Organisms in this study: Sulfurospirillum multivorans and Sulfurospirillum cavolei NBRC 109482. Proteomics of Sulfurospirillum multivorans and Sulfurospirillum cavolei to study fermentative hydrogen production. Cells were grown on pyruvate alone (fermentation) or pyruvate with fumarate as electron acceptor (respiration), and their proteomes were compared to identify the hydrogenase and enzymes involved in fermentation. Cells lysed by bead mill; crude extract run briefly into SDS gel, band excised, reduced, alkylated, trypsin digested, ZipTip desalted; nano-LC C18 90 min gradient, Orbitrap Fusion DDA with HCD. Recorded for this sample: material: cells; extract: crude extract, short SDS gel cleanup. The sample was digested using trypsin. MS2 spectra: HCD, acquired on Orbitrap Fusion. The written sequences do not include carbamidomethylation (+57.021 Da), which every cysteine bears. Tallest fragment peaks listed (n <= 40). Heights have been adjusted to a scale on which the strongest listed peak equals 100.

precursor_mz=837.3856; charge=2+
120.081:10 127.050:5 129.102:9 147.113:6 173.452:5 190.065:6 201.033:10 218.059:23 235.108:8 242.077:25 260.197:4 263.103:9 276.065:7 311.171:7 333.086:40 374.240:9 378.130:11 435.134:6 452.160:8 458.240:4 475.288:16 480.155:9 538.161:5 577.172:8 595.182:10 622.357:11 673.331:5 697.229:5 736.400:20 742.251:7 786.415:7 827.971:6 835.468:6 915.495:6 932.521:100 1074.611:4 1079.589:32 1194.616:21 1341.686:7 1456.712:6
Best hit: GCDFDFPVNFTNLK, 99%
PTMs: only the fixed ones
Theoretical neutral mass: 1672.7555 Da
Backbone bonds with an ion: 12 of 13
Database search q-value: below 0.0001
Protein match: Nucleotide-binding protein SMUL_0145 (SMUL_0145, A0AA86E162)
Residues: 152-165
Neutral mass: 1672.757 Da
Ion assignments: {"120.081": "immonium F", "129.102": "y1-H2O", "147.113": "y1", "190.065": "a2", "218.059": "b2", "235.108": "DF-CO internal", "260.197": "y2", "263.103": "DF internal", "276.065": "CD internal", "311.171": "PVN internal", "333.086": "b3", "374.240": "y3", "378.130": "DFD internal", "452.160": "a4", "458.240": "FPVN internal", "475.288": "y4", "480.155": "b4", "538.161": "CDFD internal", "577.172": "b5-H2O", "595.182": "b5", "622.357": "y5", "673.331": "PVNFTN internal", "736.400": "y6", "742.251": "b6", "835.468": "y7", "915.495": "y8-NH3", "932.521": "y8", "1079.589": "y9", "1194.616": "y10", "1341.686": "y11", "1456.712": "y12"}